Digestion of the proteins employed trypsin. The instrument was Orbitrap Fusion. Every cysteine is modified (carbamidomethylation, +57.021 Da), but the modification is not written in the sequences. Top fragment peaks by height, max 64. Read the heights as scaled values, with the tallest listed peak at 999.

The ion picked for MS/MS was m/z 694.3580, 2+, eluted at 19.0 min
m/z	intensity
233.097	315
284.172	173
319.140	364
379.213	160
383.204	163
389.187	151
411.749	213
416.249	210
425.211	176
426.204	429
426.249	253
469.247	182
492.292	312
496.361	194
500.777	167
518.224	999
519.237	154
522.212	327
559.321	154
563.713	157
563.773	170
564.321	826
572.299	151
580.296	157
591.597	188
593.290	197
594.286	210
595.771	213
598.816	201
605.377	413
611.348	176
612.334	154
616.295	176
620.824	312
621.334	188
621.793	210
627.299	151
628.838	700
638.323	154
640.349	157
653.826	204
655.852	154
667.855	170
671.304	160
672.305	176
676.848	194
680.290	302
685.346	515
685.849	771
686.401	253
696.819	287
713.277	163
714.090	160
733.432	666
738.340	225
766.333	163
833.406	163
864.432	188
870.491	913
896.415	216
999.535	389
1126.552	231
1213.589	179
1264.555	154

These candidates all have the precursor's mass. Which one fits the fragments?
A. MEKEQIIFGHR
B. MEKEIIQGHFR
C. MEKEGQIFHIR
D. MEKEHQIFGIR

MEKEHQIFGIR, listed as D. Totals of matched b and y ions: 7 for A, 8 for B, 7 for C and 11 for D.

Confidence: 0.99
Fragment assignments:
492.292: y4
605.377: y5
733.432: y6
870.491: y7
999.535: y8
564.321: y9(2+)
628.838: y10(2+)
389.187: b3
518.224: b4
896.415: b7
1213.589: b10
319.140: b5-H2O(2+)
766.333: b6-NH3
233.097: a2
685.346: precursor-H2O(2+)
685.849: precursor-NH3(2+)